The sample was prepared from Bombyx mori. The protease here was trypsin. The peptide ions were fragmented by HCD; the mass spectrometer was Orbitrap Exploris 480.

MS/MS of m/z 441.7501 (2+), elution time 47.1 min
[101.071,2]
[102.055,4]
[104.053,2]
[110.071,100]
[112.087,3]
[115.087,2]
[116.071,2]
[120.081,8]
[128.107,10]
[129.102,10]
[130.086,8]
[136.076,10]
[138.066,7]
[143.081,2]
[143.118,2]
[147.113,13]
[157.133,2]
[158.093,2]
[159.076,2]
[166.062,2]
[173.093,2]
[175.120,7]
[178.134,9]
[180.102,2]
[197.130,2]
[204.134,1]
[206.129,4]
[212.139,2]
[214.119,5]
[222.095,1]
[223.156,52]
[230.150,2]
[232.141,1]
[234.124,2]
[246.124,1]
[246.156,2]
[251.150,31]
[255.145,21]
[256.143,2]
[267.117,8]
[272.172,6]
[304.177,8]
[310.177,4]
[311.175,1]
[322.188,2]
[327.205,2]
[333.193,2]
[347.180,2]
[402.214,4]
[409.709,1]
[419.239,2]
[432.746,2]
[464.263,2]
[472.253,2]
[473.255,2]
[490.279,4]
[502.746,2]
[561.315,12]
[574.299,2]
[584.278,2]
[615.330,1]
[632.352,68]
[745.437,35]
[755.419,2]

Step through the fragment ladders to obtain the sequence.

With a charge of 2+, the precursor at m/z 441.7501 amounts to 881.486 Da as a neutral molecule.

Here is the y series, read from the C-terminus and starting from water plus a proton (19.018):
y1 175.120: +156.102 = R
y2 272.172: +97.052 = P
y3 419.239: +147.067 = F
y4 490.279: +71.040 = A
y5 561.315: +71.036 = A
y6 632.352: +71.037 = A
y7 745.437: +113.085 = L/I
Whole peptide (MH+) minus the last y ion: 137.06 = H

b series, N-terminal residue first, counted from a proton (1.007):
b2 251.150: +250.143 = a gap that could be H + L/I
b3 322.188: +71.038 = A
b5 464.263: +142.075 = a mass that would fit A + A
The whole peptide (MH+ - H2O) lies 400.22 above the last b ion, matching a gap of unknown composition

Peptide: HLAAAFPR | calculated mass: 881.487 Da. The ladders do not distinguish L from I.

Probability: 0.99
Fragment matches: y(1) 175.120 | y(2) 272.172 | y(3) 419.239 | y(4) 490.279 | y(5) 561.315 | y(6) 632.352 | y(7) 745.437 | b(2) 251.150 | b(3) 322.188 | b(5) 464.263 | y(1)-NH3 158.093 | y(2)-NH3 255.145 | y(3)-NH3 402.214 | y(4)-NH3 473.255 | y(6)-NH3 615.330 | b(3)-H2O 304.177 | a(2) 223.156 | prec-H2O++ 432.746 | internal AA-CO 115.087 | internal AA 143.081 | internal AAA 214.119 | internal LAAA 327.205 | immonium H 110.071 | immonium R-NH3 112.087 | immonium F 120.081